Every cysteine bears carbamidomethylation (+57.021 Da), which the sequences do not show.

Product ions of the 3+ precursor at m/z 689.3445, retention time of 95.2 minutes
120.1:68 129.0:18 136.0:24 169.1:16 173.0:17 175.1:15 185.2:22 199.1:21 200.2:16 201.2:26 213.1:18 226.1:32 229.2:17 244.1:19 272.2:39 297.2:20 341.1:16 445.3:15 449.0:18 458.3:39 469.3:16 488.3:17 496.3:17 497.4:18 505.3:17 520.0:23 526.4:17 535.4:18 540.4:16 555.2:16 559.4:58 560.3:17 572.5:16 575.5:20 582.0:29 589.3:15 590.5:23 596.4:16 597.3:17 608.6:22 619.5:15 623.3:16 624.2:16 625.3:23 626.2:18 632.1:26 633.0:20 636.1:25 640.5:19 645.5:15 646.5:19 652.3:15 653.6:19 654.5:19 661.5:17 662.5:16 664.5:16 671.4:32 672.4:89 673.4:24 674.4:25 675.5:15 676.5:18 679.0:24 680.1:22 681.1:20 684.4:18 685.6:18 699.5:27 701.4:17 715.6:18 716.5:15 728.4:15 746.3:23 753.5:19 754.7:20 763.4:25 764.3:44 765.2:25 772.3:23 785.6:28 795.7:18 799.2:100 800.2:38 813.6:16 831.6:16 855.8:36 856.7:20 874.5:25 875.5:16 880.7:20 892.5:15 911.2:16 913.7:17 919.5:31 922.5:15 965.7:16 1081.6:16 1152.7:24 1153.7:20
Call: VEQQTADFFSQLLTGEPR
Conf.: confident
Monoisotopic mass: 2065.0116 Da
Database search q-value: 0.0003
Protein match: Uncharacterized protein (TGME49_287180, S8F8A7)
Precursor neutral mass: 2065.012 Da
Fragment assignments: 175.1 = y1+, 272.2 = y2+, 458.3 = y4+, 559.4 = y5+, 672.4 = y6+, 785.6 = y7+, 855.8 = y15++, 229.2 = b2+, 772.3 = b7+, 754.7 = b13++, 201.2 = a2+ or y3++, 919.5 = y16++ or b8+, 120.1 = immonium F, 560.3 = y5+ iso1, 673.4 = y6+ iso1

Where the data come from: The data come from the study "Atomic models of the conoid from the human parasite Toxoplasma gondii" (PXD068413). In terms of species, the sample is from Toxoplasma gondii. Isolated conoid preparation run on 12% Bis-Tris SDS-PAGE, lanes cut into three sections and pooled, in-gel trypsin digestion; 2 h gradient on C18 CSH nanocolumn, Orbitrap Eclipse OT-IT-HCD. The protein sample was treated with trypsin for digestion. Tandem mass spectra were obtained on Orbitrap Eclipse. Low-resolution MS/MS; allow 0.5 m/z on fragment masses.